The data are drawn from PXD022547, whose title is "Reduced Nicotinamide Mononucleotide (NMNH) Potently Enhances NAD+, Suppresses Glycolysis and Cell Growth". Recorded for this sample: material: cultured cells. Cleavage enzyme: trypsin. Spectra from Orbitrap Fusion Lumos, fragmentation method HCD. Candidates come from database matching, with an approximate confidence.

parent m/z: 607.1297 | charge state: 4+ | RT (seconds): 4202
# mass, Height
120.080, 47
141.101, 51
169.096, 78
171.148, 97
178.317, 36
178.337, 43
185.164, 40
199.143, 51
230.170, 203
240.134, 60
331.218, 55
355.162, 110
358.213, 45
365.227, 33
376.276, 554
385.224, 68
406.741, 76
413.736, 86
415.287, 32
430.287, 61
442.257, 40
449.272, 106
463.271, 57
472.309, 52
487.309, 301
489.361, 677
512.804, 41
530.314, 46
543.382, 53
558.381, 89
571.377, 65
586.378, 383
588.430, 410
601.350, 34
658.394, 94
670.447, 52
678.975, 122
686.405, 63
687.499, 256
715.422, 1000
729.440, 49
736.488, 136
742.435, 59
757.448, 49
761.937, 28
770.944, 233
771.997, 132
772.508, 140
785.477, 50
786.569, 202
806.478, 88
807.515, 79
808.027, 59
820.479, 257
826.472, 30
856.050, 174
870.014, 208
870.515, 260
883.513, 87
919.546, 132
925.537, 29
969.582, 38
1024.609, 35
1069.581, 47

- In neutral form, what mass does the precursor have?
  Take the m/z, subtract 1.00728, multiply what remains by 4, and you get 2424.490 Da.

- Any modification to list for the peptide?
  Yes, the peptide has a TMT 6/10/11-plex tag on the N-terminus, a TMT 6/10/11-plex tag on K11 and a TMT 6/10/11-plex tag on K18.

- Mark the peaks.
  376.276 y1
489.361 y2
588.430 y3
687.499 y4
786.569 y5
678.975 y9(2+)
736.488 y10(2+)
771.997 y11(2+)
807.515 y12(2+)
856.050 y13(2+)
331.218 b1
430.287 b2
487.309 b3
586.378 b4
715.422 b5
883.513 b7
1069.581 b9
742.435 b11(2+)
770.944 b12(2+)
820.479 b13(2+)
870.014 b14(2+)
919.546 b15(2+)
761.937 b12-H2O(2+)
558.381 a4
141.101 int(PA-CO)
169.096 int(PA)
171.148 int(VV-CO)
199.143 int(VV)
240.134 int(PAA)
355.162 int(PAAD)
415.287 int(GK(tmt))
472.309 int(GK(tmt)G)
530.314 int(DGK(tmt))
571.377 int(GK(tmt)GV)
601.350 int(ADGK(tmt))
230.170 intact tag
870.515 b14(2+) iso1

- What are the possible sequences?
  1. (tmt)-TVGVEPAADGK(tmt)GVVVVIK(tmt), 0.99

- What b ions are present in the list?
  b1, b2, b3, b4, b5, b7, b9, b11, b12, b13, b14 and b15.

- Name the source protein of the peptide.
  Large ribosomal subunit protein eL28 (RPL28, P46779), residues 48 to 65.

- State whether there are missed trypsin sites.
  Missed sites: 1, after K11.